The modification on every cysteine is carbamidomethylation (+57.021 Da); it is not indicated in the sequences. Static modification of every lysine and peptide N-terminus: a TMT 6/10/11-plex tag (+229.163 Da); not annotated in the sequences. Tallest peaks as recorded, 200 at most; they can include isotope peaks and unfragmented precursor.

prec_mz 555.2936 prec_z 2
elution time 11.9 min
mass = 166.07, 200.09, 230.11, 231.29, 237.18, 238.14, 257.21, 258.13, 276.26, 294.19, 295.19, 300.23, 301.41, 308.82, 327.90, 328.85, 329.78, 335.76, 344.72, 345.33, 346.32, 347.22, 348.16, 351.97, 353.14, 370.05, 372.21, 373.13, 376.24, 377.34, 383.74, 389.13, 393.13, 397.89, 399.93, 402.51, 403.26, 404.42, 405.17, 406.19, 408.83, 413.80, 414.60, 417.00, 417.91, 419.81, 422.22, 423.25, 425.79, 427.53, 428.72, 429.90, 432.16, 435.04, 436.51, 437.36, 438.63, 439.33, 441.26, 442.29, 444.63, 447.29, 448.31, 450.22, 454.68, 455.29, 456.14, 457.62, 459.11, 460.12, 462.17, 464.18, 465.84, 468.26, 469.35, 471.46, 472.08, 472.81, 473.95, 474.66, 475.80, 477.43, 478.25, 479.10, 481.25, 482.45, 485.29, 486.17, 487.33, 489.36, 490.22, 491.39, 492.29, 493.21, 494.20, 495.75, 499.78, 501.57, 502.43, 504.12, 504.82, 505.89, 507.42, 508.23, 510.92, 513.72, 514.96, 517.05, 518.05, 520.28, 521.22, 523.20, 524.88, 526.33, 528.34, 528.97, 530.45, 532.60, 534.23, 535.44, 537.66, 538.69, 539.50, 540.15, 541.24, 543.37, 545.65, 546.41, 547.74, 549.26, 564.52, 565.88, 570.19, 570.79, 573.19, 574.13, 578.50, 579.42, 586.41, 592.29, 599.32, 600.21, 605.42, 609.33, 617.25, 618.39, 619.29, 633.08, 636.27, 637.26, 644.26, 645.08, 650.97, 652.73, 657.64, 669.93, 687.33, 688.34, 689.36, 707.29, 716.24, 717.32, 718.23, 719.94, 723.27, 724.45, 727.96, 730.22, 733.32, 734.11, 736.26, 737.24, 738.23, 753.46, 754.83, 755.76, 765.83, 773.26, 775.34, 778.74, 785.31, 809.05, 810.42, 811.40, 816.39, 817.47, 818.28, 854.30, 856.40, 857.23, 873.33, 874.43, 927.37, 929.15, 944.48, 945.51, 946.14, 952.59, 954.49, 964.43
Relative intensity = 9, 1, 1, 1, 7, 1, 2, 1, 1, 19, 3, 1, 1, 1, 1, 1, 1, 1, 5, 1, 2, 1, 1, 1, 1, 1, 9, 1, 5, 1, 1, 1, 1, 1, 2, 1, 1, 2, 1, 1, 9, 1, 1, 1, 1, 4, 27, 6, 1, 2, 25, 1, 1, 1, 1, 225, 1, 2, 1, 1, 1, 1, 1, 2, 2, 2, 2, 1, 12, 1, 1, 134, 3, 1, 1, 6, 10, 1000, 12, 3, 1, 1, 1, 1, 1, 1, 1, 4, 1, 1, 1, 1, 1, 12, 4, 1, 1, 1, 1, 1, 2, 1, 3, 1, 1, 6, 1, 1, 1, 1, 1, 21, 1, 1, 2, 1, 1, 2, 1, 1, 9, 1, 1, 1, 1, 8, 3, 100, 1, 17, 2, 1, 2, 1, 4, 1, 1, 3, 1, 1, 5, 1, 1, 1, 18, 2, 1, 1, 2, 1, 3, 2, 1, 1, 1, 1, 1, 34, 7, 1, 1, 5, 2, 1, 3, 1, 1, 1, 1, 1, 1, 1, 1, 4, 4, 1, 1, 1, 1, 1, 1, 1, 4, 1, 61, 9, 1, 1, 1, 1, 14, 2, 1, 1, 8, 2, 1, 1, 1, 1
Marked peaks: y_4 at 422.22, b_6 at 688.34, b_7 at 816.39, y_4 iso1 at 423.25, b_6 iso1 at 689.36, b_7 iso1 at 817.47
Putative peptide: AASSAAQGAF
Certainty: 90%
Not ruled out: none close
Mods: only the fixed ones; Theoretical neutral mass: 1108.5716 Da; Precursor mass error: +1.0 ppm; Intensity explained: 7%; Bonds covered: 2 of 9; Measured neutral mass: 1108.573 Da; Termini: one end was not made by the enzyme; Residues whose order the peaks leave open: A1-A6, G8-F10

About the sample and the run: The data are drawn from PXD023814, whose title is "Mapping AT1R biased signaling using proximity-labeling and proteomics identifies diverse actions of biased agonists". Derived from Homo sapiens. Sample conditions: material: cells (streptavidin-enriched proximity-labeled proteins); genotype: doxycycline-inducible AT1R-APEX overexpression; extract: biotin-streptavidin enrichment; method: TMT multiplexed labeling, Orbitrap. Cleaved with trypsin. Fragmentation by CID. Fragment tolerance: 0.5 m/z.